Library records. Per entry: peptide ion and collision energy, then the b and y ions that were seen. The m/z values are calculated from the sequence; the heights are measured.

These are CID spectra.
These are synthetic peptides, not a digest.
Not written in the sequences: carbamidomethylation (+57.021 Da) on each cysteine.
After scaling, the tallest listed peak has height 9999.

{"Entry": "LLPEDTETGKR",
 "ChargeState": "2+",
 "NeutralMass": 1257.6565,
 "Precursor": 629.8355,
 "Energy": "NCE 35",
 "mz_array": [227.175, 461.283, 516.751, 573.293, 691.373, 806.400, 1032.496],
 "intensity_array": [200, 100, 9999, 200, 200, 300, 1100],
 "ion": ["b2+", "y4+", "y9++", "y10++", "y6+", "y7+", "y9+"]}

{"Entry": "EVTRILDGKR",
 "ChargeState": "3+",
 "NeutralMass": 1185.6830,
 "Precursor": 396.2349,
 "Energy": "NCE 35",
 "mz_array": [175.119, 180.621, 238.135, 360.235, 475.262, 479.793],
 "intensity_array": [1000, 9999, 1000, 1999, 8998, 5000],
 "ion": ["y1+", "y3++", "y4++", "y3+", "y4+", "y8++"]}

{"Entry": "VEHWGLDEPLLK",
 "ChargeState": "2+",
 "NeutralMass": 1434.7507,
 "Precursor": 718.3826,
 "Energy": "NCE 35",
 "mz_array": [260.197, 366.177, 373.281, 470.334, 483.719, 532.246, 535.798, 552.257, 588.788, 599.376, 604.327, 609.278, 645.330, 668.848, 722.362, 827.487, 837.389, 884.509, 966.432, 1070.588, 1176.568, 1207.647, 1289.652],
 "intensity_array": [300, 2300, 100, 2700, 200, 300, 2400, 2099, 400, 2800, 9999, 2500, 600, 500, 600, 1000, 2700, 8300, 2099, 5698, 800, 600, 1300],
 "ion": ["y2+", "b3+", "y3+", "y4+", "b8++", "b9++", "y9++", "b4+", "b10++", "y5+", "y10++", "b5+", "b11++", "y11++", "b6+", "y7+", "b7+", "y8+", "b8+", "y9+", "b10+", "y10+", "b11+"]}

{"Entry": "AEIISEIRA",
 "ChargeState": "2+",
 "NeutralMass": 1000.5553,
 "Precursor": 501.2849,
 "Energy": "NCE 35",
 "mz_array": [201.087, 246.156, 314.171, 359.240, 401.245, 427.255, 456.761, 465.766, 488.283, 514.287, 575.315, 643.330, 688.399, 756.414, 801.483, 912.515],
 "intensity_array": [2900, 1100, 4499, 1800, 3000, 4299, 9999, 200, 1800, 700, 8300, 900, 6298, 800, 4399, 100],
 "ion": ["b2+", "y2+", "b3+", "y3+", "y7++", "b4+", "b8++", "y8++", "y4+", "b5+", "y5+", "b6+", "y6+", "b7+", "y7+", "b8+"]}

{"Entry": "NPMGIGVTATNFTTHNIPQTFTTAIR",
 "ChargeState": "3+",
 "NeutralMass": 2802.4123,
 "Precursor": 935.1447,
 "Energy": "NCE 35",
 "mz_array": [343.143, 359.240, 400.165, 460.288, 513.249, 517.785, 561.336, 570.270, 574.327, 669.339, 699.878, 708.404, 750.402, 770.387, 771.872, 800.926, 809.452, 828.894, 841.424, 874.460, 885.436, 937.510, 942.471, 982.005, 997.991, 1017.524, 1034.563, 1048.515, 1056.514, 1068.048, 1117.582, 1122.049, 1146.093, 1147.647, 1172.573, 1202.635, 1203.583, 1223.097, 1231.145, 1258.616, 1261.690, 1296.666, 1315.158, 1405.678, 1769.864],
 "intensity_array": [200, 200, 400, 100, 700, 1500, 200, 300, 100, 900, 200, 300, 200, 600, 500, 300, 600, 1400, 500, 400, 6601, 100, 200, 1800, 200, 2199, 8100, 400, 200, 6000, 2199, 200, 9999, 1200, 300, 2300, 900, 700, 6899, 500, 400, 1100, 500, 100, 600],
 "ion": ["b3+", "y3+", "b4+", "y4+", "b5+", "y9++", "y5+", "b6+", "y10++", "b7+", "y12++", "y6+", "y13++", "b8+", "b15++", "y14++", "y7+", "b16++", "b9+", "y15++", "b17++", "y8+", "b10+", "y17++", "b19++", "y18++", "y9+", "b20++", "b11+", "y19++", "y20++", "b21++", "y21++", "y10+", "b22++", "y22++", "b12+", "b23++", "y23++", "b24++", "y11+", "y24++", "b25++", "b14+", "b17+"]}

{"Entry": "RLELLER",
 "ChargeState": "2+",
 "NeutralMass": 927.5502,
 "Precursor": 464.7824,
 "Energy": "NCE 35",
 "mz_array": [175.119, 270.192, 304.162, 399.235, 417.246, 512.319, 530.330, 625.403, 659.372, 754.446, 772.456],
 "intensity_array": [5151, 757, 303, 2575, 454, 1666, 3332, 4545, 1817, 9999, 3635],
 "ion": ["y1+", "b2+", "y2+", "b3+", "y3+", "b4+", "y4+", "b5+", "y5+", "b6+", "y6+"]}

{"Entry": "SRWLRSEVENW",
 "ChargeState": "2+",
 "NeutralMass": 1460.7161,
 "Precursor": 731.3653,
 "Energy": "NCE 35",
 "mz_array": [244.140, 319.140, 350.206, 393.722, 430.220, 448.183, 458.243, 507.778, 516.759, 543.304, 547.251, 572.299, 609.799, 629.320, 676.294, 687.849, 699.405, 915.480, 919.427, 1014.548, 1032.511, 1218.590],
 "intensity_array": [666, 333, 333, 333, 333, 167, 2167, 833, 333, 666, 333, 6830, 500, 9999, 167, 666, 1166, 333, 500, 333, 500, 1333],
 "ion": ["b2+", "y2+", "b5++", "b6++", "b3+", "y3+", "b7++", "b8++", "y8++", "b4+", "y4+", "b9++", "y9++", "b10++", "y5+", "y10++", "b5+", "b7+", "y7+", "b8+", "y8+", "y9+"]}

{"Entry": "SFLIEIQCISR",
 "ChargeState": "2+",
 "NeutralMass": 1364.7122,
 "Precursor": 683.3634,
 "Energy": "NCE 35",
 "mz_array": [235.108, 262.151, 348.192, 375.235, 461.276, 509.771, 535.266, 566.313, 590.318, 639.847, 663.324, 703.403, 776.408, 831.461, 905.451, 991.492, 1018.535, 1104.576, 1131.619, 1191.608],
 "intensity_array": [1600, 1700, 3701, 700, 2199, 700, 4899, 1999, 2600, 200, 5600, 2099, 4699, 1800, 9999, 700, 3701, 2199, 900, 1100],
 "ion": ["b2+", "y2+", "b3+", "y3+", "b4+", "y8++", "y4+", "y9++", "b5+", "y10++", "y5+", "b6+", "y6+", "b7+", "y7+", "b8+", "y8+", "b9+", "y9+", "b10+"]}

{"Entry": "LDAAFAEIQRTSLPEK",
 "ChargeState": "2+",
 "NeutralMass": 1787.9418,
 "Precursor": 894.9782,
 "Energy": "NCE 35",
 "mz_array": [300.155, 371.193, 373.208, 486.292, 518.261, 558.296, 573.324, 589.298, 636.351, 674.372, 709.886, 718.341, 745.404, 780.923, 830.473, 831.425, 838.436, 958.532, 959.483, 1071.616, 1115.584, 1200.658, 1216.632, 1271.695, 1303.664, 1416.748, 1418.764, 1642.844],
 "intensity_array": [200, 100, 4599, 600, 200, 100, 300, 200, 300, 600, 1000, 600, 700, 9501, 1200, 1200, 200, 1100, 600, 1400, 700, 1200, 500, 1500, 1000, 9999, 1500, 500],
 "ion": ["b3+", "b4+", "y3+", "y4+", "b5+", "b10++", "y5+", "b6+", "y11++", "y6+", "y12++", "b7+", "y13++", "y14++", "y7+", "b8+", "y15++", "y8+", "b9+", "y9+", "b10+", "y10+", "b11+", "y11+", "b12+", "b13+", "y12+", "b15+"]}